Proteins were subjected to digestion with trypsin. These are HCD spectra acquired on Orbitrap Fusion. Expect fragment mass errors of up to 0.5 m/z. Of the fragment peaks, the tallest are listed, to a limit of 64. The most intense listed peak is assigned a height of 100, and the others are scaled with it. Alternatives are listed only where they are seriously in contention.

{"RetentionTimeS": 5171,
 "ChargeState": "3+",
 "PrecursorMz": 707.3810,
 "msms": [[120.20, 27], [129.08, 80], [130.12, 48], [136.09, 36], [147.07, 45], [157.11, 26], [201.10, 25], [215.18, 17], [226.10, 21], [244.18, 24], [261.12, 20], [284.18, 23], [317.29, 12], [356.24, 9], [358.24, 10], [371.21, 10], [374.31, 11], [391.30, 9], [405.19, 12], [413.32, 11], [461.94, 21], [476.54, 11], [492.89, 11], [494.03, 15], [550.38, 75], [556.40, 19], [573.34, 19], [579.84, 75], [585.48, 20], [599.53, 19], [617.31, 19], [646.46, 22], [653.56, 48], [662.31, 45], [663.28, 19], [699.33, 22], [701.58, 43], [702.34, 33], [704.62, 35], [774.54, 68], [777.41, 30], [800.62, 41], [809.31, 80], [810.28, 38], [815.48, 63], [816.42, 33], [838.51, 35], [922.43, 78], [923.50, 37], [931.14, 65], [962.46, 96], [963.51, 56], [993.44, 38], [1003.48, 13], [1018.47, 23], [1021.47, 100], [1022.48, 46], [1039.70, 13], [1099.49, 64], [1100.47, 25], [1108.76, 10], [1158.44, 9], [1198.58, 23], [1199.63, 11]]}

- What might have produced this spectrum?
  RFTGAEFIVHFLEQQGIK [confident]

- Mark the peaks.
  a1 or y1-H2O = 129.08; y1 = 147.07; y3 = 317.29; b3 = 405.19; b8++ = 461.94; y9++ = 550.38; y5 = 573.34; b10++ = 579.84; b11++ = 653.56; b6 = 662.31; b6 isotope = 663.28; prec-H2O+++ = 701.58; y6 = 702.34; b13++ = 774.54; b7 = 809.31; b7 isotope = 810.28; y7 = 815.48; y7 isotope = 816.42; b14++ = 838.51; b8 = 922.43; b8 isotope = 923.50; b16++ = 931.14; y8 = 962.46; y8 isotope = 963.51; b9-H2O = 1003.48; b9 = 1021.47; b9 isotope = 1022.48; y9 = 1099.49; y9 isotope = 1100.47; b10 = 1158.44; y10 = 1198.58; y10 isotope = 1199.63

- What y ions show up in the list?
  y1, y3, y5, y6, y7, y8, y9 and y10.

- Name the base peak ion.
  It is b9 at m/z 1021.47: the first 9 residues (RFTGAEFIV), charge 1+.